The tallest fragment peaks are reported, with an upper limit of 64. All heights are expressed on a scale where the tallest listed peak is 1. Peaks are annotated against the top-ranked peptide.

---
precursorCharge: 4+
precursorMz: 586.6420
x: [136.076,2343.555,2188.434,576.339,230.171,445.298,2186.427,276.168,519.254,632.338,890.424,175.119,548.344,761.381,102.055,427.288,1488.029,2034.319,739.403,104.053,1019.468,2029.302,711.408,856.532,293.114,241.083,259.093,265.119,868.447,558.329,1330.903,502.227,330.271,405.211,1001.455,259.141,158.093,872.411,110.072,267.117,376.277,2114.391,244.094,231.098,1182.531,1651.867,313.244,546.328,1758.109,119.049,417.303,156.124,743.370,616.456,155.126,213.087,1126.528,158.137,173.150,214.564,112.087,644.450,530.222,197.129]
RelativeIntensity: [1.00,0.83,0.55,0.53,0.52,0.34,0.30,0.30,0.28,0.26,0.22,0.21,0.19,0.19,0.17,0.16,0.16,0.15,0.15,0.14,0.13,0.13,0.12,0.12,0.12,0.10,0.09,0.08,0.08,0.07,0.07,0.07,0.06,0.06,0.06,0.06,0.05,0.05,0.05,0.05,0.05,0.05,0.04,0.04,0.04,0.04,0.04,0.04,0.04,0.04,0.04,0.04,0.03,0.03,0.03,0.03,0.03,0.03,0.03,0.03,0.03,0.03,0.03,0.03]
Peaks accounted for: y1 = 376.277, y8 = 1488.029, b2 = 644.450, b4 = 856.532, a2 = 616.456, precursor = 2343.555, intact tag = 230.171
Putative peptide: (+229.16)-GK(+229.16)PDAAK(+229.16)K(+229.16)GVVK(+229.16) (high)
Modifications: a TMT 6/10/11-plex tag on the N-terminus, a TMT 6/10/11-plex tag on K2, a TMT 6/10/11-plex tag on K7, a TMT 6/10/11-plex tag on K8 and a TMT 6/10/11-plex tag on K12 | Calculated mass: 2342.5388 Da | Error: +0.1 ppm | Explained intensity: 19% | Cleavages seen: 3 of 11 | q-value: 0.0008 | Protein: High mobility group protein B1 (HMGB1, P09429) | Protein positions: 166-177 | Species: Homo sapiens | Measured neutral mass: 2342.539 Da | Order not shown by the fragments: G1-K2, P3-D4, A5-V11

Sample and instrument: Sample source (organism): Homo sapiens. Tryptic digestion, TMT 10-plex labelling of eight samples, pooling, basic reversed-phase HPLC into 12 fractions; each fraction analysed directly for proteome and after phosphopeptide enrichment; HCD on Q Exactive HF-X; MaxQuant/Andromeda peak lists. Sample details: strain: iPSC line with NKX2-1 GFP and SFTPC tdTomato reporters; material: iPSC-derived alveolar epithelial type 2 cells; genotype: doxycycline-inducible KRAS G12D in AAVS1; extract: whole proteome; tmt mix: doxycycline vs vehicle. The peptides result from digestion with trypsin. MS/MS acquired on Q Exactive HF-X. Where isotope peaks gave a fragment's charge, it was converted to its singly charged m/z.